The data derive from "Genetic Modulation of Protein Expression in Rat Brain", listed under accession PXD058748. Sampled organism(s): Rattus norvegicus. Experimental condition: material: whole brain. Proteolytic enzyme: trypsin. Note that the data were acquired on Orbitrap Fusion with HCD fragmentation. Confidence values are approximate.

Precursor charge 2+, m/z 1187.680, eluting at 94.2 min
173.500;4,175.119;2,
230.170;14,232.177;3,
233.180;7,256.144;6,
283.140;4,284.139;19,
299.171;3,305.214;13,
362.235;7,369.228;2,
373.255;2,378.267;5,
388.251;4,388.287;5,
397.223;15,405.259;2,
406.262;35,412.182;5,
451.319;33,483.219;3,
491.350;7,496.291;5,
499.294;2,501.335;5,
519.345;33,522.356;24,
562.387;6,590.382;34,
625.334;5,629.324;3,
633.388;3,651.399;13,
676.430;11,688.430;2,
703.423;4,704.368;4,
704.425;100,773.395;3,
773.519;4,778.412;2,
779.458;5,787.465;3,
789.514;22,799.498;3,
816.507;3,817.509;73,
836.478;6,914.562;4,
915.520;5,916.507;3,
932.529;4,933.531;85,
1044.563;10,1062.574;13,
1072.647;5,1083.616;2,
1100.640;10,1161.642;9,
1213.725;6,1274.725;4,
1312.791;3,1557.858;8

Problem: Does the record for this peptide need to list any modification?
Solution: Yes. Modification list: a TMTpro tag on the N-terminus and a TMTpro tag on K16.

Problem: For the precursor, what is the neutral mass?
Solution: 2373.345 Da. Working: subtract the proton mass 1.00728 from the m/z, then multiply by 2.

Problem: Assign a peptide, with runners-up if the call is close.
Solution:
  (+304.21)-TLANLPWIVEPGQEAK(+304.21) - 99%

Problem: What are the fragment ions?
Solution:
- int. PW-CO, 256.14
- int. PGQ, 283.14
- int. PW, 284.14
- int. LAN, 299.17
- intact tag, 305.21
- a1, 378.27
- int. LPW, 397.22
- b1, 406.26
- int. EPGQ, 412.18
- y1, 451.32
- int. PGQEA, 483.22
- a2, 491.35
- int. PWIV, 496.29
- b2-H2O, 501.34
- b2, 519.35
- y2, 522.36
- a3, 562.39
- b3, 590.38
- int. PWIVE, 625.33
- y3-H2O, 633.39
- y3, 651.40
- a4, 676.43
- b4, 704.43
- y4, 779.46
- a5, 789.51
- b5-H2O, 799.50
- b5, 817.51
- y5, 836.48
- b6, 914.56
- y6-H2O, 915.52
- y6-NH3, 916.51
- y6, 933.53
- y7-H2O, 1044.56
- y7, 1062.57
- a7, 1072.65
- b7-NH3, 1083.62
- b7, 1100.64
- y8, 1161.64
- b8, 1213.73
- y9, 1274.73
- b9, 1312.79
- y11, 1557.86

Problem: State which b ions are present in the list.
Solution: b1, b2, b3, b4, b5, b6, b7, b8 and b9.

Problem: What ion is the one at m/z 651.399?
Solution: At m/z 651.399: y3, corresponding to the last 3 residues (EAK), charge 1+.

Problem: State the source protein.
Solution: Ankyrin repeat and sterile alpha motif domain-containing protein 1B (Anks1b, P0C6S7), residues 1233 to 1248.

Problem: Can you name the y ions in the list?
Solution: y1, y2, y3, y4, y5, y6, y7, y8, y9 and y11.